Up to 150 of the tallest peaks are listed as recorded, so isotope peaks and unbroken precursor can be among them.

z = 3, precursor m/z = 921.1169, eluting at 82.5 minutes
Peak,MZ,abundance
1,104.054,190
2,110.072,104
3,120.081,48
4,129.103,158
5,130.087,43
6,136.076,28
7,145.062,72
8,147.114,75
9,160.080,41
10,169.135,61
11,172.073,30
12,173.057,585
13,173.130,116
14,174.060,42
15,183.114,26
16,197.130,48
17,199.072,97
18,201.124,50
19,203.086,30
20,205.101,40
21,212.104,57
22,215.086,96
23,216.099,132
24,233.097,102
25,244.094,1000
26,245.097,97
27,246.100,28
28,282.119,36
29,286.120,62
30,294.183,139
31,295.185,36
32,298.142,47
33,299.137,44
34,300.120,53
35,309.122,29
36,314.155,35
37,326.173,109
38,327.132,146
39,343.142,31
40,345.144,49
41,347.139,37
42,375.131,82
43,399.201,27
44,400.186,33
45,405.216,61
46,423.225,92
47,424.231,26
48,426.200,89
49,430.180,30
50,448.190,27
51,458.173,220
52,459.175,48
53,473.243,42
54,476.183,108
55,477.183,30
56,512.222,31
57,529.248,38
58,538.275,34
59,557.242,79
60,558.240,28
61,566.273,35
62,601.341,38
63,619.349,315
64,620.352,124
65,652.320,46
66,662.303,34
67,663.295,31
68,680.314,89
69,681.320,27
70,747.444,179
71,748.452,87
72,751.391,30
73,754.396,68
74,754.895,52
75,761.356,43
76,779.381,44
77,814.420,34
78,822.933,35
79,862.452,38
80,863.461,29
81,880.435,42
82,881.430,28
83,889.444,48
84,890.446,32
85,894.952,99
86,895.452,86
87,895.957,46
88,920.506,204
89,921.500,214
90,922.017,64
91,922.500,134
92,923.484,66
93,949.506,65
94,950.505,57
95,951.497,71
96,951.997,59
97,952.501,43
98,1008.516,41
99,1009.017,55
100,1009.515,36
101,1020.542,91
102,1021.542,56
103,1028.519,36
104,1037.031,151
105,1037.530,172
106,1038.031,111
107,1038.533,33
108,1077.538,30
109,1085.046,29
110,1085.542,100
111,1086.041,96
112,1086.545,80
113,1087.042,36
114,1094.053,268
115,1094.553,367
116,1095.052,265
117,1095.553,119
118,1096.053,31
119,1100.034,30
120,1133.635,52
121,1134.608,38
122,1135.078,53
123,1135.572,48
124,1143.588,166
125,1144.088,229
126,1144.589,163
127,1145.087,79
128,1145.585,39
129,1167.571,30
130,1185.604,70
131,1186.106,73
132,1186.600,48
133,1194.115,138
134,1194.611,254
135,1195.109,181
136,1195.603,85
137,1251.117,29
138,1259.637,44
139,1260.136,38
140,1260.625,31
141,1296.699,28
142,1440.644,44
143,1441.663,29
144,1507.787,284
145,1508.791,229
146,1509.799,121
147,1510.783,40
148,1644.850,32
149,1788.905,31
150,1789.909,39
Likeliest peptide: DGAMTVNGNLGSHPNYLASDKPVEFK [0.99]
Mods: none; Formula: C120H185N33O40S; Monoisotopic mass: 2760.3177 Da; Error: +4.0 ppm; Share of listed intensity explained: 80%; Bonds covered: 20 of 25; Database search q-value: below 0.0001; Taxon: Candida albicans; Stretches of unproven order: D1-G2, G11-S12, P14-N15, S19-D20, P22-V23
Annotation:
m/z 147.11: y1
m/z 294.18: y2
m/z 423.23: y3
m/z 619.35: y5
m/z 747.44: y6
m/z 949.51: y8
m/z 1020.54: y9
m/z 1133.64: y10
m/z 1296.70: y11
m/z 1507.79: y13
m/z 754.40: y13^2+
m/z 1644.85: y14
m/z 822.93: y14^2+
m/z 1788.91: y16
m/z 894.95: y16^2+
m/z 951.50: y17^2+
m/z 1008.52: y18^2+
m/z 1037.03: y19^2+
m/z 1094.05: y20^2+
m/z 1143.59: y21^2+
m/z 1194.12: y22^2+
m/z 1259.64: y23^2+
m/z 173.06: b2
m/z 244.09: b3
m/z 375.13: b4
m/z 476.18: b5
m/z 129.10: y1-18
m/z 130.09: y1-17
m/z 405.22: y3-18
m/z 601.34: y5-18
m/z 814.42: y14-17^2+
m/z 1028.52: y19-17^2+
m/z 1085.05: y20-18^2+
m/z 1085.54: y20-17^2+
m/z 1135.08: y21-17^2+
m/z 1185.60: y22-17^2+
m/z 1251.12: y23-17^2+
m/z 458.17: b5-18
m/z 557.24: b6-18
m/z 145.06: a2
m/z 216.10: a3
m/z 347.14: a4
m/z 448.19: a5
m/z 169.14: int. PV-28
m/z 172.07: int. NG
m/z 173.13: int. TV-28
m/z 183.11: int. TV-18
m/z 197.13: int. PV
m/z 201.12: int. TV
m/z 203.09: int. AM
m/z 205.10: int. MT-28
m/z 212.10: int. PN
m/z 215.09: int. MT-18
m/z 233.10: int. MT
m/z 326.17: int. PVE
m/z 399.20: int. NGNL
m/z 473.24: int. PVEF
m/z 104.05: imm M
m/z 110.07: imm H
m/z 120.08: imm F
m/z 136.08: imm Y
m/z 174.06: b2 iso1
m/z 245.10: b3 iso1
m/z 246.10: b3 iso2
m/z 295.19: y2 iso1
m/z 424.23: y3 iso1
m/z 459.18: b5-18 iso1
m/z 477.18: b5 iso1
m/z 620.35: y5 iso1
m/z 748.45: y6 iso1
m/z 754.90: y13^2+ iso1
m/z 895.45: y16^2+ iso1
m/z 895.96: y16^2+ iso2
m/z 950.51: y8 iso1
m/z 952.00: y17^2+ iso1
m/z 952.50: y17^2+ iso2
m/z 1009.02: y18^2+ iso1
m/z 1009.52: y18^2+ iso2
m/z 1021.54: y9 iso1
m/z 1037.53: y19^2+ iso1
m/z 1038.03: y19^2+ iso2
m/z 1038.53: y19^2+ iso3
m/z 1086.04: y20-17^2+ iso1
m/z 1086.55: y20-17^2+ iso2
m/z 1087.04: y20-17^2+ iso3
m/z 1094.55: y20^2+ iso1
m/z 1095.05: y20^2+ iso2
m/z 1095.55: y20^2+ iso3
m/z 1135.57: y21-17^2+ iso1
m/z 1144.09: y21^2+ iso1
m/z 1144.59: y21^2+ iso2
m/z 1145.09: y21^2+ iso3
m/z 1186.11: y22-17^2+ iso1
m/z 1186.60: y22-17^2+ iso2
m/z 1194.61: y22^2+ iso1
m/z 1195.11: y22^2+ iso2
m/z 1195.60: y22^2+ iso3
m/z 1260.14: y23^2+ iso1
m/z 1508.79: y13 iso1
m/z 1509.80: y13 iso2
m/z 1789.91: y16 iso1

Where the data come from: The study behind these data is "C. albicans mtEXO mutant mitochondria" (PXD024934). Sample species: Candida albicans. Sample details: material: isolated mitochondria; extract: FASP trypsin digest. Peptides were produced with trypsin as the protease. Tandem mass spectra were obtained on LTQ Orbitrap Elite by means of HCD fragmentation.